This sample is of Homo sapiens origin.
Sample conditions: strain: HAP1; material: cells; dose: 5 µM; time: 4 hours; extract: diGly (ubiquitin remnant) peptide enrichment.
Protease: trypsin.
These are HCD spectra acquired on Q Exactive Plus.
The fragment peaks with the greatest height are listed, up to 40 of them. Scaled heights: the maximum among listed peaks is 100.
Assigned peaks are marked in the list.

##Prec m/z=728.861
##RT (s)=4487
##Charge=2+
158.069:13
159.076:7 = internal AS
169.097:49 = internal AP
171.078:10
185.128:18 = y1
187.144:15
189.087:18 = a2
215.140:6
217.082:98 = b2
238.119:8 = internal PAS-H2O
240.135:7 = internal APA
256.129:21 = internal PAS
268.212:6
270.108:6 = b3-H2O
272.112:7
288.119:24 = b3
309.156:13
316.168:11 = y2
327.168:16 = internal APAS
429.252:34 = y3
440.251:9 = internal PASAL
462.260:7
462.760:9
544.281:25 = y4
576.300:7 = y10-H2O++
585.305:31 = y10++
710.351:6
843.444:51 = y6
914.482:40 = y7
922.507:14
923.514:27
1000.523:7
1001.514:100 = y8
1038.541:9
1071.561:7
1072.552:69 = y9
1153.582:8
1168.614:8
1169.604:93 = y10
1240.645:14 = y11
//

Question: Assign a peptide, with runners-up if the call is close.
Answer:
- TDAPASALWDIMR[Label:13C(6)15N(4)] [very strong, 99%]

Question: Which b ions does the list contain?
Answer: b2 and b3.

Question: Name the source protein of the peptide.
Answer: tRNA (guanine(26)-N(2))-dimethyltransferase (TRMT1, Q9NXH9), residues 488 to 500.